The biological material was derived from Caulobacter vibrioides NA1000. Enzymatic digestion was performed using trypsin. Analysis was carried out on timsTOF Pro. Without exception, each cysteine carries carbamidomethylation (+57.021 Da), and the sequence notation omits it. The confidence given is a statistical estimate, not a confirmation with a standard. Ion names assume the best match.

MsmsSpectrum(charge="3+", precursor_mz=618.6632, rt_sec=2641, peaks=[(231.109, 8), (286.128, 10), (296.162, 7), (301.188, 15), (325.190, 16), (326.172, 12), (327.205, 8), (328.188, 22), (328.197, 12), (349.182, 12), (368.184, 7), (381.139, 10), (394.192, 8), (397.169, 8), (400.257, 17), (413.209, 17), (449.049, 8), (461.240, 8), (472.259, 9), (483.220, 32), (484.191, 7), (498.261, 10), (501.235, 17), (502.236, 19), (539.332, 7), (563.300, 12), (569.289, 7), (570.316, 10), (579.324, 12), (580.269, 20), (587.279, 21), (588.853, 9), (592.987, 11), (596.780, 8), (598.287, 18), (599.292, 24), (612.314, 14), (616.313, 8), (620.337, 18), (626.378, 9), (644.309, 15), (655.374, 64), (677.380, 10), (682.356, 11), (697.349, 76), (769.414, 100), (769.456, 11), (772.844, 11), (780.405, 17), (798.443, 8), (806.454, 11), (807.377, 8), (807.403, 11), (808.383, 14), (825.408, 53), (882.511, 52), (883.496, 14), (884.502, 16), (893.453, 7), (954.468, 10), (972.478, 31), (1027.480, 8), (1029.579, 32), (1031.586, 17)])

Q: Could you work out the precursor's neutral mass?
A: Applying (m/z − 1.00728) × 3 yields 1852.968 Da.

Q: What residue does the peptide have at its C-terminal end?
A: Lysine, written K.

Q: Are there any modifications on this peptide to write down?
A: No, nothing to report.

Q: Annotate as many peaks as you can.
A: 301.188 (y(3)) | 400.257 (y(4)) | 655.374 (y(7)) | 328.188 (y(7)^2) | 769.414 (y(8)) | 882.511 (y(9)) | 1029.579 (y(10)) | 579.324 (y(11)^2) | 677.380 (y(13)^2) | 501.235 (b(5)) | 598.287 (b(6)) | 697.349 (b(7)) | 825.408 (b(8)) | 972.478 (b(9)) | 570.316 (y(11)-H2O^2) | 620.337 (y(12)-NH3^2) | 483.220 (b(5)-H2O) | 580.269 (b(6)-H2O) | 807.403 (b(8)-H2O) | 808.383 (b(8)-NH3) | 954.468 (b(9)-H2O) | 325.190 (int(PVQ)) | 472.259 (int(PVQF))

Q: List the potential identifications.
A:
1. QSLGDPVQFINPSAVGPK - very strong

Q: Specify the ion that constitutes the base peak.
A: Ion y(8) is the peak at m/z 769.414: the last 8 residues (NPSAVGPK), charge 1+.